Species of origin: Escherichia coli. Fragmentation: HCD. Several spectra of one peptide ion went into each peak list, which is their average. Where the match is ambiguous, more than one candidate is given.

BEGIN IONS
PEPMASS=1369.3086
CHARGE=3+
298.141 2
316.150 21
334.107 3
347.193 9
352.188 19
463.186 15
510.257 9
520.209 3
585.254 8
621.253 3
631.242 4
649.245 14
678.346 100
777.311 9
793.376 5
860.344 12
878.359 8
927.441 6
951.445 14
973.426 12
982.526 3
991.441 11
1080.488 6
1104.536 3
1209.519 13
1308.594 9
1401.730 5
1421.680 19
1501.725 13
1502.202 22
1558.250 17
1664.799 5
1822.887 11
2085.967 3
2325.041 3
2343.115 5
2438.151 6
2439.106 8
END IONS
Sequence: SDLM(ox)GEQTILC(cam)GMLQAGSLLC(cam)FDKLVEEGTDPAYAEK 99%
Molecular formula: C175H281N43O62S4
Calculated monoisotopic mass: 4104.9040 Da
Share of listed intensity explained: 81%
Backbone bonds with an ion: 18 of 36
Protein match: Ketol-acid reductoisomerase (NADP(+)) (ilvC, P05793)
Location: 216-252
Organism: Escherichia coli
Order not fixed by the main ion series: S1-L3, C11-F22, D23-K24, G29-T30, P32-A33, A35-K37
Annotated peaks: 678.35 -> y6, 316.15 -> b3, 1421.68 -> y13, 1558.25 -> y28^2, 463.19 -> b4, 951.45 -> y9, 649.25 -> b6, 1209.52 -> y11, 1501.73 -> b14-CH4SO, 973.43 -> b9-H2O, 860.34 -> b8-H2O, 991.44 -> b9, 347.19 -> y3, 510.26 -> y4, 1308.59 -> y12, 777.31 -> b7, 878.36 -> b8, 585.25 -> b6-CH4SO, 927.44 -> b9-CH4SO, 1080.49 -> y10, 1664.80 -> y15, 793.38 -> y7, 631.24 -> b6-H2O, 1104.54 -> b10, 334.11 -> M(ox)GE internal, 621.25 -> a6, 520.21 -> b5, 298.14 -> b3-H2O